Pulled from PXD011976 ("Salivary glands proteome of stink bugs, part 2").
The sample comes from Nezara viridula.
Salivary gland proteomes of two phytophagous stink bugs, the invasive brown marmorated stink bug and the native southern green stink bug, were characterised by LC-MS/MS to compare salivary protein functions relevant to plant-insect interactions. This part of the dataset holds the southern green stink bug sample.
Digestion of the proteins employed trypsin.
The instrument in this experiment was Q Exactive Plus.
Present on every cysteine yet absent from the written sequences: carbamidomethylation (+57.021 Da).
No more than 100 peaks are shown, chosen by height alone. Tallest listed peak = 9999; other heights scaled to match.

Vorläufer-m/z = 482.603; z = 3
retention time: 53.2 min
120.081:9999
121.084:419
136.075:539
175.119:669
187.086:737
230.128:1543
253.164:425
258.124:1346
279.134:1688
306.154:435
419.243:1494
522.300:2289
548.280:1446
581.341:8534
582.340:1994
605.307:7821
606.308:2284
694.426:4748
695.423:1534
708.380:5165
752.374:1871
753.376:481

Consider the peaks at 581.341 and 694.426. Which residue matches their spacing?
The residue mass of leucine or isoleucine (L/I) is 113.084, which matches the gap of 113.085.

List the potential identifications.
LRPVDIFGELMR
How sure: secure
Other contenders: -

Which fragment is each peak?
imm F	120.081
b_5	581.341
y_5	605.307
b_6	694.426
y_5 isotope	606.308
b_5 isotope	582.340
y_6	752.374
y_3	419.243
y_4	548.280
y_1	175.119
y_6 isotope	753.376
b_2-NH3	253.164
imm F isotope	121.084

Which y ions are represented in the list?
y1, y3, y4, y5 and y6.

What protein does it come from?
Nuclear pore complex protein Nup155 (NEZAVI_LOCUS9334, A0A9P0HD03), residues 507 to 518.

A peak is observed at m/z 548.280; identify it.
For m/z 548.280, the assignment is y_4: the last 4 residues (ELMR), charge 1+.

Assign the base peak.
The peak at m/z 120.081 is the ion imm F, which here means the immonium ion of phenylalanine.